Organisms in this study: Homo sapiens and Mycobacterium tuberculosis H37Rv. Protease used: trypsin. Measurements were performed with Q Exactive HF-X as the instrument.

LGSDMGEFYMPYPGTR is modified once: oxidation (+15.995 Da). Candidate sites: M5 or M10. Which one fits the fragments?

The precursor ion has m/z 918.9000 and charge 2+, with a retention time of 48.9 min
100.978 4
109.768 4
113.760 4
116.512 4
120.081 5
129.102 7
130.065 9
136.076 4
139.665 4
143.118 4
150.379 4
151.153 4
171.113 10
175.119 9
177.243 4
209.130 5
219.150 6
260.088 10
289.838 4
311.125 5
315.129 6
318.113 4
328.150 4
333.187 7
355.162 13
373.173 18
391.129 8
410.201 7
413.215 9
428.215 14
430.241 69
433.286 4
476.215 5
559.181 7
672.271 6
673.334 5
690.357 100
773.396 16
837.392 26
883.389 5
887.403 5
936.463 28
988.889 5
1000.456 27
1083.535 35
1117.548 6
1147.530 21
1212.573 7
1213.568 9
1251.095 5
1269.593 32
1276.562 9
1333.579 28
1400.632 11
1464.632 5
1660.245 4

On the basis of y7 at 837.392, y8 at 1000.456 and y11 at 1333.579, the site that fits is M10, not M5. Site = M10; peptide = LGSDMGEFYM(+15.99)PYPGTR.

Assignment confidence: very high, 99%
Fragment annotation: F immonium 120.081, Y immonium 136.076, a2 143.118, b2 171.113, y1 175.119, internal-GSD 260.088, internal-MGE 318.113, y3 333.187, b4-18 355.162, b4 373.173, internal-GSDM 391.129, y4-17 413.215, y4 430.241, b7-18 672.271, y6-17 673.334, y6 690.357, y7-64 773.396, y7 837.392, y8-64 936.463, y8 1000.456, y9 1147.530, y10-64 1212.573, y10-64 isotope 1213.568, y11-64 1269.593, y10 1276.562, y11 1333.579, y12-64 1400.632, y12 1464.632